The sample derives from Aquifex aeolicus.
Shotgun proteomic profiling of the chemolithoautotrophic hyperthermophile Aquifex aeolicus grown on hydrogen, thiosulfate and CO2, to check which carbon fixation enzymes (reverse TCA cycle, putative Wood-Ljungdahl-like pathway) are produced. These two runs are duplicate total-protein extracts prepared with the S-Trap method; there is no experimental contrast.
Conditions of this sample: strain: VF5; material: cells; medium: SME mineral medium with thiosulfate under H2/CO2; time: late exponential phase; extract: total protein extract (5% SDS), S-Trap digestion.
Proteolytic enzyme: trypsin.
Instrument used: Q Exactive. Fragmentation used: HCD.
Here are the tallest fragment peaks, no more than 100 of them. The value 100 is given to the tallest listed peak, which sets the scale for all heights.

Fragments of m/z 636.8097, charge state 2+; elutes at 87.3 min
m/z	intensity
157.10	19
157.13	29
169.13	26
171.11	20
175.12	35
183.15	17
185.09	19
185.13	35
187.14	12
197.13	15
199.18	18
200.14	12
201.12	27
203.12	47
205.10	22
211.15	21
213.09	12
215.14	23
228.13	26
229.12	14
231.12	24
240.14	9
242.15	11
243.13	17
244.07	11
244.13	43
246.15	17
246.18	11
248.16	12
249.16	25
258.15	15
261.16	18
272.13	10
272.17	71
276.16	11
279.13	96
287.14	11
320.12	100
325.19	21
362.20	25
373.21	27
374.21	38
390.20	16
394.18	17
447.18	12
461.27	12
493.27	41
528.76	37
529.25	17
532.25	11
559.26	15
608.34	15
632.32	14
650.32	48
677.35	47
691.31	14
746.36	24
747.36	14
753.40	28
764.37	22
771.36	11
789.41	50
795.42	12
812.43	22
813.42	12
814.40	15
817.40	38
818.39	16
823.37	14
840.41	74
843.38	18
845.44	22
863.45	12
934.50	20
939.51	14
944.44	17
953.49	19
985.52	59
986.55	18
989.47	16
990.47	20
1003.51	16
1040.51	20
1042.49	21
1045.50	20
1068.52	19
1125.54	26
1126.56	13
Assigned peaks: 248.16 = y2 +TK; 362.20 = y3 +N; 461.27 = y4 +V; 677.35 = y6 +TD; 840.41 = y7 +Y; 953.49 = y8 +L; 1068.52 = y9 +D; 1125.54 = y10 +G; 205.10 = b2 +FG; 320.12 = b3 +D; 823.37 = y7-NH3
Interpretation: FGDLYTDVNTK (firm, 99%)
Mass error: +1.2 ppm | Explained intensity: 18% | Cleavages seen: 8 of 10 | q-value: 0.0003 | Source protein: 2-isopropylmalate synthase (leuA, O67862) | Species: Aquifex aeolicus | Neutral mass: 1271.605 Da | Order not fixed by the main ion series: T6-D7, T10-K11